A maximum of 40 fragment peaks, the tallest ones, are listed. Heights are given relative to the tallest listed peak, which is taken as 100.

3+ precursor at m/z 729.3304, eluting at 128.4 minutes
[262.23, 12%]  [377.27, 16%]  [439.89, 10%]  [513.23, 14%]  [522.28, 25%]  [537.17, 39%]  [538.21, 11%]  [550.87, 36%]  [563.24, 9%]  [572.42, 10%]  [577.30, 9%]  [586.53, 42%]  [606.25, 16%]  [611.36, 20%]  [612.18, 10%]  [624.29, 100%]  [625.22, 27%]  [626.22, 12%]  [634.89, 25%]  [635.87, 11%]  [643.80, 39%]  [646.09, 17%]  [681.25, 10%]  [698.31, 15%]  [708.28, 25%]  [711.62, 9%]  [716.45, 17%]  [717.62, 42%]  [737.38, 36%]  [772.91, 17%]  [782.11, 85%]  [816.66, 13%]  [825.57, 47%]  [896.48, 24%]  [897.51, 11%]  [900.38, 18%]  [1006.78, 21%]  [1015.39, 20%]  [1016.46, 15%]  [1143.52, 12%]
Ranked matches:
  (+229.16)-MSYLTAM(+15.99)GADYLSC(+57.02)DSR (99%)
Mods: a TMT 6/10/11-plex tag on the N-terminus, oxidation on M7 and carbamidomethylation on C14
Molecular formula: C88[13C]4H145N22[15N]O32S3
Precursor error: +0.0 ppm
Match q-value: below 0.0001
From protein: Tight junction protein 2 (TJP2, Q9UDY2)
Protein positions: 901-917
Protein's organism: Homo sapiens
Measured neutral mass: 2184.969 Da
Order not fixed by the main ion series: M1-Y3, L4-T5
Peak labels:
[262.23, 12%] [y2+]  [377.27, 16%] [y3+]  [439.89, 10%] [unassigned]  [513.23, 14%] [unassigned]  [522.28, 25%] [unassigned]  [537.17, 39%] [y4+]  [538.21, 11%] [y4+ isotope]  [550.87, 36%] [b8++]  [563.24, 9%] [unassigned]  [572.42, 10%] [y10++]  [577.30, 9%] [b9-H2O++]  [586.53, 42%] [b9++]  [606.25, 16%] [y5-H2O+]  [611.36, 20%] [b3+]  [612.18, 10%] [b3+ isotope]  [624.29, 100%] [y5+]  [625.22, 27%] [y5+ isotope]  [626.22, 12%] [unassigned]  [634.89, 25%] [b10-H2O++]  [635.87, 11%] [unassigned]  [643.80, 39%] [b10++]  [646.09, 17%] [y11++]  [681.25, 10%] [y12++]  [698.31, 15%] [unassigned]  [708.28, 25%] [unassigned]  [711.62, 9%] [unassigned]  [716.45, 17%] [b11-H2O++]  [717.62, 42%] [unassigned]  [737.38, 36%] [y6+]  [772.91, 17%] [b12-H2O++]  [782.11, 85%] [b12++]  [816.66, 13%] [b13-H2O++]  [825.57, 47%] [b5+ or b13++]  [896.48, 24%] [b6+]  [897.51, 11%] [b6+ isotope]  [900.38, 18%] [y7+]  [1006.78, 21%] [b16++]  [1015.39, 20%] [y8+]  [1016.46, 15%] [y8+ isotope]  [1143.52, 12%] [y10+]

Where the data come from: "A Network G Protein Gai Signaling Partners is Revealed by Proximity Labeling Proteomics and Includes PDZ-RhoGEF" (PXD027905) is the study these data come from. The sample was prepared from Homo sapiens. Protein cleavage by trypsin. The instrument was Orbitrap Fusion, and the fragmentation method was CID. Expect fragment mass errors of up to 0.5 m/z.